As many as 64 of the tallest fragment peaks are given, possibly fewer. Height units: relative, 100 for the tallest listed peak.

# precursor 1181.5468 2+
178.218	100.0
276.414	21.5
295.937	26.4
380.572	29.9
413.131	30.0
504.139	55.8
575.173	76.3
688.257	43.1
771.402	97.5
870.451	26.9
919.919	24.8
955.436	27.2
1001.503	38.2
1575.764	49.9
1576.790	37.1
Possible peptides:
  (+27.99)-EGC(+57.02)EAIVDTGTSLMVGPVDEVR (40%)
Interpreted peaks: 504.139 b4, 575.173 b5, 688.257 b6, 771.402 y7, 1001.503 y9, 1575.764 y15

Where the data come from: The sample was sourced from Homo sapiens. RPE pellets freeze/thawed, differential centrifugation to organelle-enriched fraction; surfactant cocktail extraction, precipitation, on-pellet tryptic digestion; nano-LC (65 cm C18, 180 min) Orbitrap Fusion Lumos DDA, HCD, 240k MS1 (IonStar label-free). Recorded for this sample: material: retinal pigment epithelium, organelle-enriched fraction; clinical group: early AMD (Minnesota Grading System stage 2). The digest was prepared with trypsin. Acquisition was done on Orbitrap Fusion Lumos.